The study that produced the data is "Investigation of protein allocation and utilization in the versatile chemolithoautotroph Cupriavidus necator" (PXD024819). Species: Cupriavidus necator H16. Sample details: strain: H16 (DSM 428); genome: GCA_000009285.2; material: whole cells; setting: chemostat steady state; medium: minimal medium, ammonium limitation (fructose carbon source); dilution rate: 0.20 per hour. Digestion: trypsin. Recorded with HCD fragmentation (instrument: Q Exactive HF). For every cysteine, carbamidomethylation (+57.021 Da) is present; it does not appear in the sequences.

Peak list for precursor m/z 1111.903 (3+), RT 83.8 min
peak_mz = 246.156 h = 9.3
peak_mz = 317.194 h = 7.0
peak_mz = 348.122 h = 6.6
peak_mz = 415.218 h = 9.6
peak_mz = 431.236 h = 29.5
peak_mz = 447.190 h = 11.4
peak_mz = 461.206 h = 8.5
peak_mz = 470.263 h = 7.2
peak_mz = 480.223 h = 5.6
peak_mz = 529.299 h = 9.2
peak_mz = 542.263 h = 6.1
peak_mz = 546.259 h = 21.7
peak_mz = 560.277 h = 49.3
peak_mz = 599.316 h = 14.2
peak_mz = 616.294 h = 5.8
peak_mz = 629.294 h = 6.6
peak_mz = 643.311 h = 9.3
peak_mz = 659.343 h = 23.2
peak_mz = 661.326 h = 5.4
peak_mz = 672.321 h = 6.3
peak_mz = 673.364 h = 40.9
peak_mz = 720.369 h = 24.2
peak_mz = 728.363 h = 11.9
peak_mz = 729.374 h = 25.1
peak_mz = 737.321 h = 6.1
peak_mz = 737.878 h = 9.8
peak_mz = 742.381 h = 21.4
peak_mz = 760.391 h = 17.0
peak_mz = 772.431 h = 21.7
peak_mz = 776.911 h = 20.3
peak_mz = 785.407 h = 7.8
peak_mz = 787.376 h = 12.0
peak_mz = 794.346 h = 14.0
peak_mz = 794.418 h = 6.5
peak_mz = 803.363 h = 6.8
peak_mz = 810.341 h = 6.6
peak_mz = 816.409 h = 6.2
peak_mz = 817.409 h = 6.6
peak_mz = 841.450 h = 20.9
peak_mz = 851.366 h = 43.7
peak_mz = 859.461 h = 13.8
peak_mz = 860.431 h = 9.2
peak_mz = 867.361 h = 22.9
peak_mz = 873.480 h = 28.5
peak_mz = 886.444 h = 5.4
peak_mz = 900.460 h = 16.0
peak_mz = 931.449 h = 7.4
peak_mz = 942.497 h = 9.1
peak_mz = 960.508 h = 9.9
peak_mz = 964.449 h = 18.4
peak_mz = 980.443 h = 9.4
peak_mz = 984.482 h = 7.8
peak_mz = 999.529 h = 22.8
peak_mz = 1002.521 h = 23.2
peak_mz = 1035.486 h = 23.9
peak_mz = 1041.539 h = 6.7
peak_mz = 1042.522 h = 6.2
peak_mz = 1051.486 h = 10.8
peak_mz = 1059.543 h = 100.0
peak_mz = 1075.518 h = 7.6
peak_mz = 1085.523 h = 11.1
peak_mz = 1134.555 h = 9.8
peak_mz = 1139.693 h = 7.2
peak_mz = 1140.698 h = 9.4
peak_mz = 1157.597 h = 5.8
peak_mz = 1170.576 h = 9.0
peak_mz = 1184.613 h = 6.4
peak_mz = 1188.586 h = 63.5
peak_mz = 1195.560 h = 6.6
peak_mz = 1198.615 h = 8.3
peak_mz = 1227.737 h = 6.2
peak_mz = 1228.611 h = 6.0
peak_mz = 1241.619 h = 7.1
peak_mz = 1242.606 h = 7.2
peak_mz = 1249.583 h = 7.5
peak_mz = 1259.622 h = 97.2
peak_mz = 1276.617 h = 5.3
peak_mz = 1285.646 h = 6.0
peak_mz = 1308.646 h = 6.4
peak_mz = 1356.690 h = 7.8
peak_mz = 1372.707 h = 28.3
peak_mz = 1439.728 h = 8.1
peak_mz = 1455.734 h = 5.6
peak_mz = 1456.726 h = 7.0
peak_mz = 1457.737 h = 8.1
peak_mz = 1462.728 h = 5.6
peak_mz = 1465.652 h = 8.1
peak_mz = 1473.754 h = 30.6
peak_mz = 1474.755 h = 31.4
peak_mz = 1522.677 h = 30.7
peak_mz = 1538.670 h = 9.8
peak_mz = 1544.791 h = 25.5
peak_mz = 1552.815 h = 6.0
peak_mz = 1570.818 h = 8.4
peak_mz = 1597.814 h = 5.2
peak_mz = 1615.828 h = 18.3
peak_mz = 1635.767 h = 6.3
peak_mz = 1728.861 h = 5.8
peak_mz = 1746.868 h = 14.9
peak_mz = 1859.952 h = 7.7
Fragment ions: 246.156 (y2), 317.194 (y3), 348.122 (internal TDM), 415.218 (b4), 431.236 (y4), 447.190 (internal VTDM), 461.206 (internal TDMI), 470.263 (internal ENLL), 542.263 (y5-H2O), 546.259 (b5), 560.277 (y5), 659.343 (b6), 673.364 (y6), 742.381 (b7-H2O), 760.391 (b7), 772.431 (y7), 841.450 (b8-H2O), 859.461 (b8), 873.480 (y8), 942.497 (b9-H2O), 960.508 (b9), 1002.521 (y9), 1041.539 (y10-H2O), 1042.522 (y10-NH3), 1059.543 (y10), 1170.576 (y11-H2O), 1188.586 (y11), 1241.619 (y12-H2O), 1242.606 (y12-NH3), 1259.622 (y12), 1372.707 (y13), 1455.734 (y14-H2O), 1456.726 (b14-H2O), 1457.737 (b14-H2O+i), 1473.754 (y14), 1474.755 (b14), 1544.791 (y15), 1597.814 (y16-H2O), 1615.828 (y16), 1728.861 (y17-H2O), 1746.868 (y17), 1859.952 (y18)
Candidate sequences:
* VVTDMITVTGTENLLMAATLAEGETVLENAAR (99%)
Formula: C141H241N37O51S2
Intensity explained: 59%
Taxon: Cupriavidus necator
Precursor neutral mass: 3332.687 Da